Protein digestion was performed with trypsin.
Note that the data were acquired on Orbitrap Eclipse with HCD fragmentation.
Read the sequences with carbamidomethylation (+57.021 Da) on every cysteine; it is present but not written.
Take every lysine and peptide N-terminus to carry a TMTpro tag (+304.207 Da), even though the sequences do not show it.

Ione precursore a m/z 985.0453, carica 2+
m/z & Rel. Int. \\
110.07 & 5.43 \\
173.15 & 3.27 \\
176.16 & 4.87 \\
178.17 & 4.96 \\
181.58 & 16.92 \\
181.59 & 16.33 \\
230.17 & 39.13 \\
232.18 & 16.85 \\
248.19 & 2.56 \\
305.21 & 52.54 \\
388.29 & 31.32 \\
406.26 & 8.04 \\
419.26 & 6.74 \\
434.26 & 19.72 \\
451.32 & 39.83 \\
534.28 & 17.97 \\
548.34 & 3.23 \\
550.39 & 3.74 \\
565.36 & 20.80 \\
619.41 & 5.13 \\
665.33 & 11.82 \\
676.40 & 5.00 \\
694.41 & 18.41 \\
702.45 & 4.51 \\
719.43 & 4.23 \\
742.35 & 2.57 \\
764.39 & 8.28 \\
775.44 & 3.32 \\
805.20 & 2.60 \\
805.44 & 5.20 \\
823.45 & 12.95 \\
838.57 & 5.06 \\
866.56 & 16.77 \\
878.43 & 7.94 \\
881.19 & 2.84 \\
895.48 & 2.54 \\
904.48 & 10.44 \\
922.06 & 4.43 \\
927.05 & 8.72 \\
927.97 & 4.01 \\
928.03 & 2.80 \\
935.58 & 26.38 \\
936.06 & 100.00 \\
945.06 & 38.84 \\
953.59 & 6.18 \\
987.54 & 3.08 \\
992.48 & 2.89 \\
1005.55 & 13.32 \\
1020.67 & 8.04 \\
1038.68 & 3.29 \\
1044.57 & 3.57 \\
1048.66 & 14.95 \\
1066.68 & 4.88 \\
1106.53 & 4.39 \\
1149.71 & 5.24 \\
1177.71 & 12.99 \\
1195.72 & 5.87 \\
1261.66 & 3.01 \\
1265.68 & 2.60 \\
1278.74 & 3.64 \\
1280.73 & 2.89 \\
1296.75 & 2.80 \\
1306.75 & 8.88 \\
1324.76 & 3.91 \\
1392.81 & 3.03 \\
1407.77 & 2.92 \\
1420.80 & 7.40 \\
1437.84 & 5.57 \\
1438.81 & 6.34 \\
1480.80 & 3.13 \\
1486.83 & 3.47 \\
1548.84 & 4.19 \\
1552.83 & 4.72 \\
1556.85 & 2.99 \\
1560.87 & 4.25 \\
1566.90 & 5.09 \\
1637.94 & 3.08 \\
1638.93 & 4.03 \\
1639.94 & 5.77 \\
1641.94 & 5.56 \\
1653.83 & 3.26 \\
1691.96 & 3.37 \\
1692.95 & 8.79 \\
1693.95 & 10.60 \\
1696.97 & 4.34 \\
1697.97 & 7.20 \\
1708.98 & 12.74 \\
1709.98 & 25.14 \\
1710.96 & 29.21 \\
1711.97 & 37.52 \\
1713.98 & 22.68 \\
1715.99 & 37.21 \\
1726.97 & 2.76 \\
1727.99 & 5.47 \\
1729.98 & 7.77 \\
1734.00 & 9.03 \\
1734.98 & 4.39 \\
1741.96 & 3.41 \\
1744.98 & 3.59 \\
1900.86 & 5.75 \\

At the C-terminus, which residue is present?
Lysine (K).

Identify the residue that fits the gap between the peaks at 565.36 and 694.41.
They sit 129.05 apart, and that matches glutamate (E) (residue mass 129.04).

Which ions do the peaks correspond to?
936.06 -> p-H3PO4^2+, 305.21 -> intact tag, 451.32 -> y1, 935.58 -> b3-H3PO4, 565.36 -> y2, 434.26 -> b1, 694.41 -> y3, 866.56 -> b2, 1048.66 -> b4-H3PO4, 1005.55 -> a3, 1177.71 -> b5-H3PO4, 823.45 -> y4, 1306.75 -> b6-H3PO4, 406.26 -> a1, 1420.80 -> b7-H3PO4, 1437.84 -> y7-H3PO4, 805.44 -> y4-H2O, 838.57 -> a2, 676.40 -> y3-H2O, 719.43 -> y7-H3PO4^2+, 548.34 -> y2-NH3

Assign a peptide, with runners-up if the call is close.
EKS[+79.9663]IEENK
Est. probability: 99%

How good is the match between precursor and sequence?
The calculated m/z equals 985.0448; accordingly, the error equals +0.5 ppm.

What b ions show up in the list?
b1 and b2.

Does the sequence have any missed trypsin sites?
missed=1; after K2.

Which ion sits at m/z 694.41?
The annotation at m/z 694.41 is y3, which stands for the last 3 residues (ENK), charge 1+.